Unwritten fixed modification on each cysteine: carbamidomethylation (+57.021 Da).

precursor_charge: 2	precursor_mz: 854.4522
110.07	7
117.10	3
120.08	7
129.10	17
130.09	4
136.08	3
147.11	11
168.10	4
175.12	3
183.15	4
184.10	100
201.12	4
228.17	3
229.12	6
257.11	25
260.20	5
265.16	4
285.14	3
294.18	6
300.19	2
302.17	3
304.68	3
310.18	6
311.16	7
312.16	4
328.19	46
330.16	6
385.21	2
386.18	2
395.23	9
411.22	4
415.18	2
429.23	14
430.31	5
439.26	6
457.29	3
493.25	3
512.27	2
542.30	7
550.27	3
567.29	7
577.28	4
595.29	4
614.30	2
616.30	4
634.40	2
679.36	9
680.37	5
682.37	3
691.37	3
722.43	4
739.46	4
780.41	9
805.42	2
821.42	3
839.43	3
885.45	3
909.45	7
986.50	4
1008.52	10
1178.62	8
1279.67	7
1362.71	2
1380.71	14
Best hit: VK[Succinyl]TTGIVETHFTFK
Match confidence: very strong
Other contenders: none found
Modified residues: succinylation on K2
Precursor mass error: +1.1 ppm
Cleavages seen: 11 of 13
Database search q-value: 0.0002
Order not fixed by the main ion series: V1-K2, G5-I6
Assigned peaks: 110.07 [H immonium], 120.08 [F immonium], 129.10 [y1-H2O], 130.09 [y1-NH3], 147.11 [y1], 201.12 [int. VE-CO], 229.12 [int. VE], 285.14 [int. HF], 294.18 [y2], 300.19 [a2], 302.17 [int. K[Succinyl]T-CO], 310.18 [b2-H2O], 311.16 [b2-NH3], 312.16 [int. K[Succinyl]T-H2O], 328.19 [b2], 330.16 [int. K[Succinyl]T], 386.18 [int. THF], 395.23 [y3], 411.22 [b3-H2O], 429.23 [b3], 512.27 [b4-H2O], 542.30 [y4], 679.36 [y5], 682.37 [b6-H2O], 780.41 [y6], 909.45 [y7], 1008.52 [y8], 1178.62 [y10], 1279.67 [y11], 1362.71 [y12-H2O], 1380.71 [y12]

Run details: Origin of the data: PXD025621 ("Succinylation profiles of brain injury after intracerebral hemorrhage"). Species sampled: Mus musculus. Experimental condition: strain: C57BL/6; material: brain tissue; treatment: sham (saline injection); time: 3 days after surgery; extract: succinyllysine-enriched peptides. The protease here was trypsin. Data were collected with HCD fragmentation on Q Exactive HF.